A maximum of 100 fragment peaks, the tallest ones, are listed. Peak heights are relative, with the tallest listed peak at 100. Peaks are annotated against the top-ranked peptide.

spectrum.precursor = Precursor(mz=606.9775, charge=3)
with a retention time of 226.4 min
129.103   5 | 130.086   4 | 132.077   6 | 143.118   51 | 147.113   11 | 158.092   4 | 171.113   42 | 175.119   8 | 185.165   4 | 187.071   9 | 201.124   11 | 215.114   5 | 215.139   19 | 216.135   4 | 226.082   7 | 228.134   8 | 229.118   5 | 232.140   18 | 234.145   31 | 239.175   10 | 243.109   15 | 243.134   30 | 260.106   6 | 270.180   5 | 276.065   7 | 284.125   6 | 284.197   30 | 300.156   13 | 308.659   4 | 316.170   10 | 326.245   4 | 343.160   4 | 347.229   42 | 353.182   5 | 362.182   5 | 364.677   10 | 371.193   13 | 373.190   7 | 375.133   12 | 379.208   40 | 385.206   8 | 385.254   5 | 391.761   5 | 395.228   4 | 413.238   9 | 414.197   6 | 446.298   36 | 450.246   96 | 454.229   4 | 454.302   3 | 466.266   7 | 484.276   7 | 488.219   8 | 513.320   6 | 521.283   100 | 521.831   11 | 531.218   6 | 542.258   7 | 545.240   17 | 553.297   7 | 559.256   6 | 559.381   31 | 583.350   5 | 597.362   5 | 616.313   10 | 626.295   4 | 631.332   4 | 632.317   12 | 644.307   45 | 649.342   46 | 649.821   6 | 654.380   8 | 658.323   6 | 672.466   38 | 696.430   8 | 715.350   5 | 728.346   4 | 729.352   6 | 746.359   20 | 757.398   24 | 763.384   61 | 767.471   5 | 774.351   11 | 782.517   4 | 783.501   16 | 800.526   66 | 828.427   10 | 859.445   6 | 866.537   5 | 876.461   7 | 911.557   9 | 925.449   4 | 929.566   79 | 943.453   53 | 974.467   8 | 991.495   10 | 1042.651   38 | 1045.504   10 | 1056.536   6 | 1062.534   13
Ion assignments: 175.119 is y1, 232.140 is y2, 379.208 is y3, 450.246 is y4, 521.283 is y5, 649.342 is y6, 763.384 is y7, 876.461 is y8, 991.495 is y9, 1062.534 is y10, 171.113 is b2, 270.180 is b3, 385.206 is b4, 545.240 is b5, 644.307 is b6, 757.398 is b7, 828.427 is b8, 943.453 is b9, 1056.536 is b10, 158.092 is y1-NH3, 215.114 is y2-NH3, 362.182 is y3-NH3, 632.317 is y6-NH3, 746.359 is y7-NH3, 859.445 is y8-NH3, 974.467 is y9-NH3, 1045.504 is y10-NH3, 626.295 is b6-H2O, 925.449 is b9-H2O, 143.118 is a2, 616.313 is a6, 187.071 is internal-AD, 201.124 is internal-DI-CO, 228.134 is internal-IN, 229.118 is internal-DI, 243.109 is internal-NQ, 260.106 is internal-C[Carbamidomethyl]V, 276.065 is internal-DC[Carbamidomethyl], 300.156 is internal-IAD, 343.160 is internal-DIN, 373.190 is internal-C[Carbamidomethyl]VI, 375.133 is internal-VDC[Carbamidomethyl], 414.197 is internal-ADIN, 488.219 is internal-DC[Carbamidomethyl]VI
Top candidate: LGVDC[Carbamidomethyl]VIADINQAAFGR (very high, 99%)
Precursor mass error: +0.7 ppm
Neutral mass: 1817.911 Da
Apparently also in the isolation window: GLLEQLLVLSK/2 at m/z 606.88, with 147.113 is y1, 234.145 is y2, 284.197 is b3, 347.229 is y3, 413.238 is b4, 446.298 is y4, 559.381 is y5, 654.380 is b6, 672.466 is y6, 767.471 is b7, 800.526 is y7, 866.537 is b8, 929.566 is y8, 1042.651 is y9

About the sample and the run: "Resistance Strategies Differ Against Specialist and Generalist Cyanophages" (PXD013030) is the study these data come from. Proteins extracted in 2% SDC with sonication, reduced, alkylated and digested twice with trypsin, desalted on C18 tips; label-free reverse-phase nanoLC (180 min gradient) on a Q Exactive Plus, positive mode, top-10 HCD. Sample conditions: organism: Synechococcus; treatment: cyanophage infection. Protease: trypsin. Fragmentation technique: HCD.